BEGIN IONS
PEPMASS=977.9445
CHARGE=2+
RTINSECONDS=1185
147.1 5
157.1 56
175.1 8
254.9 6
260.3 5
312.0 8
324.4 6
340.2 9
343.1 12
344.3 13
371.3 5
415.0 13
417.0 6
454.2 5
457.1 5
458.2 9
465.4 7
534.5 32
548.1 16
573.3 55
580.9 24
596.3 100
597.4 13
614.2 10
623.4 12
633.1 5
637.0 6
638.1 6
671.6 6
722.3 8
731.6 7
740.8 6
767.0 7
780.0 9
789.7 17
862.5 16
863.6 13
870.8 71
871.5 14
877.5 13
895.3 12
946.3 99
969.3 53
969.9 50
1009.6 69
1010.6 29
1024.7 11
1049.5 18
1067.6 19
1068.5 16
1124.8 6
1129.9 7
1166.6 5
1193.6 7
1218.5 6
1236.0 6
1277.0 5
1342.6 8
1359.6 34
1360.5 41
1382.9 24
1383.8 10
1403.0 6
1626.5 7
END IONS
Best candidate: RTEADGNSDPNSDGPLGPR (prob. 90%)
Modifications: none
Formula: C77H123N27O33
Source protein: Protocadherin 9 (Pcdh9, F8VPK8)
Precursor neutral mass: 1953.874 Da
Order not fixed by the main ion series: R1-A4, G6-D9, N11-D13, G14-P18
Marked peaks:
157.1  y1-18
175.1  y1
457.1  y9^2
458.2  b4
573.3  b5
596.3  y6
597.4  y6 iso1
946.3  b9
969.3  precursor-18^2
1009.6  y10
1010.6  y10 iso1
1193.6  y12-18
1342.6  b13-17
1359.6  b13

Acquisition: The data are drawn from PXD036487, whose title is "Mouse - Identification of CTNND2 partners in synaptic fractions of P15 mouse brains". Taxonomy: Mus musculus. Sample conditions: strain: Swiss; material: brain synaptic membrane fraction; time: postnatal day 15. The peptides result from digestion with trypsin. Instrument: Orbitrap Fusion; fragmentation: HCD. Fragment tolerance: 0.5 m/z.